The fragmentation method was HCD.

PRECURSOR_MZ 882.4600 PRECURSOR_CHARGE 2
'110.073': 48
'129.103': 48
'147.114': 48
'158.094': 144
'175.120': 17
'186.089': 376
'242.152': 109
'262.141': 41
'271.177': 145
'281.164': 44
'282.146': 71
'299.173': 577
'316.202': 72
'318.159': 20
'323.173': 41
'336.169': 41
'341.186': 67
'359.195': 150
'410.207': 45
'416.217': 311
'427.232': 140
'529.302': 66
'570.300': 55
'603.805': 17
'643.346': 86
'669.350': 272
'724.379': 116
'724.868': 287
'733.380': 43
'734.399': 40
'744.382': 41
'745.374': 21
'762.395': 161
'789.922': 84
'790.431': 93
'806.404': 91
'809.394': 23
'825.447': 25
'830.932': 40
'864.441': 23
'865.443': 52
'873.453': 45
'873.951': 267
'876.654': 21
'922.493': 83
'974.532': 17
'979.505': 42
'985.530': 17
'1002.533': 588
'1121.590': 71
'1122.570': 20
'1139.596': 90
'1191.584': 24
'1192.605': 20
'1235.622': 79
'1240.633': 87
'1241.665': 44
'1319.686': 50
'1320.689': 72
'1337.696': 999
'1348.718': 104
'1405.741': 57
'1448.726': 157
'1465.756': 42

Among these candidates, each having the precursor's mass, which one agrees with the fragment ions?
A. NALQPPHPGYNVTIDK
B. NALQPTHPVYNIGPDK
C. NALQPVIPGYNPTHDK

B fits best. Matches among the b and y ions: 13 for A, 25 for B and 13 for C.

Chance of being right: 99%
Peaks accounted for:
- 110.073: Imm-H
- 129.103: y1-H2O
- 147.114: y1
- 158.094: a2
- 186.089: b2
- 242.152: internal LQ
- 262.141: y2
- 271.177: a3
- 281.164: b3-H2O
- 282.146: b3-NH3
- 299.173: b3
- 318.159: internal PTH-H2O
- 336.169: internal PTH
- 341.186: y3-H2O
- 359.195: y3
- 410.207: b4-NH3
- 416.217: y4
- 427.232: b4
- 529.302: y5
- 570.300: y10^2
- 643.346: y6
- 669.350: y12^2
- 724.379: y13-H2O^2
- 724.868: y13-NH3^2
- 733.380: y13^2
- 734.399: a7
- 744.382: b7-H2O
- 745.374: b7-NH3
- 762.395: b7
- 789.922: y14^2
- 790.431: y14^2 M+1
- 806.404: y7
- 825.447: y15^2
- 873.453: precursor-H2O^2
- 873.951: precursor-NH3^2
- 1002.533: y9
- 1121.590: b10
- 1122.570: y10-NH3
- 1139.596: y10
- 1235.622: b11
- 1240.633: y11
- 1319.686: y12-H2O
- 1320.689: y12-H2O M+1
- 1337.696: y12
- 1348.718: b12
- 1405.741: b13
- 1448.726: y13-NH3
- 1465.756: y13